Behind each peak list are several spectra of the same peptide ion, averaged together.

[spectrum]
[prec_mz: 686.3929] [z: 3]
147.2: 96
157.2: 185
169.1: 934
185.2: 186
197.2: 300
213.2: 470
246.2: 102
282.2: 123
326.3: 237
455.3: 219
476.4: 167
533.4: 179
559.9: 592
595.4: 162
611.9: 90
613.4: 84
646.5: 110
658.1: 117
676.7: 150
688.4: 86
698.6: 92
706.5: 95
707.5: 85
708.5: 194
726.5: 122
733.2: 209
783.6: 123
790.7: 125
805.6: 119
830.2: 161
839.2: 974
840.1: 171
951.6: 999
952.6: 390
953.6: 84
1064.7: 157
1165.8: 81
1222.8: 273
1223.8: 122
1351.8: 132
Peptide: LAPVPDIEGTLPAHISTVVK [firm]
Modifications: none | Residues whose order the peaks leave open: L1-A2, P12-A13, S16-V18
Labelled peaks:
y(1)	147.2
y(2)	246.2
y(5)	533.4
y(6)	646.5
y(7)	783.6
y(9)	951.6
y(9)++	476.4
y(10)	1064.7
y(11)	1165.8
y(12)	1222.8
y(12)++	611.9
y(13)	1351.8
y(13)++	676.7
y(14)++	733.2
y(15)++	790.7
y(16)++	839.2
y(16)+++	559.9
b(2)	185.2
b(3)	282.2
b(7)	706.5
y(16)-H2O++	830.2
b(7)-H2O	688.4
a(2)	157.2
y(9) isotope	952.6
y(12) isotope	1223.8

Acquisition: The sample material stems from Zea mays. Precursors were fragmented using HCD. Fragment tolerance: 0.5 m/z.